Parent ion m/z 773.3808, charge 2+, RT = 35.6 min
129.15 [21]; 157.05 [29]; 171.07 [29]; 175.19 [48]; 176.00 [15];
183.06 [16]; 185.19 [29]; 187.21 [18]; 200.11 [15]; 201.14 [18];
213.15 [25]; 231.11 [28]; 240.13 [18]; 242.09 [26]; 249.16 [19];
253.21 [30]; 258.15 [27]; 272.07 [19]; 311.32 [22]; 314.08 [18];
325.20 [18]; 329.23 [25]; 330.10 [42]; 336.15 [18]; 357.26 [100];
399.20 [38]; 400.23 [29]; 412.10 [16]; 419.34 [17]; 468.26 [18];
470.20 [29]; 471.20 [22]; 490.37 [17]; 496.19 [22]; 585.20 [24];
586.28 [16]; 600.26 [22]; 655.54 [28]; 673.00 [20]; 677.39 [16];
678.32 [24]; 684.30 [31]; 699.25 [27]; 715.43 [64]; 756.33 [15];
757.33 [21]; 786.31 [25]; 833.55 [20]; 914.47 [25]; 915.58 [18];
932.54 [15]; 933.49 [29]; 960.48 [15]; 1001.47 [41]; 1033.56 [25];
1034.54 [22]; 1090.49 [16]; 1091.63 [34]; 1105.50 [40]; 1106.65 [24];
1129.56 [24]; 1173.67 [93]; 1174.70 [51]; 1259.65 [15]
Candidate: LAQEATTFVDAHDK (confidence 99%)
Formula: C67H104N18O24; Calculated monoisotopic mass: 1544.7471 Da; Intensity explained: 25%; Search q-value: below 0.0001; Neutral mass: 1544.747 Da
Explained peaks:
- y3 +HDK, 399.20
- y4 +A, 470.20
- y5 +D, 585.20
- y6 +V, 684.30
- y8 +TF, 932.54
- y9 +T, 1033.56
- b2 +LA, 185.19
- b7, 715.43
- y1-H2O, 129.15
- y8-H2O, 914.47
- b5-NH3, 496.19
- b11-H2O, 1129.56
- a2, 157.05
- a9, 933.49
- y8-H2O 13C, 915.58

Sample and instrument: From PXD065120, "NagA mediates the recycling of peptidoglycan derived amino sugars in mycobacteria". The specimen is from Mycolicibacterium smegmatis. Sample conditions: material: whole cells; medium: Middlebrook 7H9; time: mid-exponential phase (OD600 0.8); genotype: wild type. Protein cleavage by trypsin. Instrument of acquisition: Orbitrap Fusion. Low-resolution MS/MS; allow 0.5 m/z on fragment masses.